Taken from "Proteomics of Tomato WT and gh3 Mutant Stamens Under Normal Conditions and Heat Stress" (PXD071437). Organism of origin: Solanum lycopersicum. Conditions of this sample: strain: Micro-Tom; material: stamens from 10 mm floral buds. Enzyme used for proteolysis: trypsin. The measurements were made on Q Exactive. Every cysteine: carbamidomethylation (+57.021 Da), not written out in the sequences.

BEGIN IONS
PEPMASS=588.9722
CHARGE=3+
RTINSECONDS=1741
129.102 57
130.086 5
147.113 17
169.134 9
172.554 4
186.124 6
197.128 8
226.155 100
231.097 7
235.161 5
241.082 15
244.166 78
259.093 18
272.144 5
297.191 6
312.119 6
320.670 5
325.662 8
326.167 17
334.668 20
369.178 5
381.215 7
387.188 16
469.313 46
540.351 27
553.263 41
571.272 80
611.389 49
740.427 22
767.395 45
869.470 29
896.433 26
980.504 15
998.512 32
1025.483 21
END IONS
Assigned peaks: y(1) at 147.11; y(2) at 244.17; y(4) at 469.31; y(4)^2 at 235.16; y(5) at 540.35; y(6) at 611.39; y(7) at 740.43; y(8) at 869.47; y(9) at 998.51; b(3) at 387.19; b(5) at 571.27; b(6)^2 at 334.67; b(7) at 767.40; b(8) at 896.43; b(9) at 1025.48; y(1)-H2O at 129.10; y(1)-NH3 at 130.09; y(2)-H2O at 226.16; y(9)-H2O at 980.50; b(3)-H2O at 369.18; b(5)-H2O at 553.26; b(6)-H2O^2 at 325.66; int(PV-CO) at 169.13; int(PV) at 197.13; int(EE-CO) at 231.10; int(EE-H2O) at 241.08; int(EE) at 259.09; int(APK) at 297.19; int(PSPV) at 381.22
Match: KEEPSPVEEEAAPKPK - firm
Chemical formula: C77H125N19O28
Calculated mass: 1763.8941 Da
Error: +0.4 ppm
Cleavages seen: 11 of 15
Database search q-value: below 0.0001
Measured neutral mass: 1763.895 Da
Order not shown by the fragments: K1-E3, P4-S5, P13-K14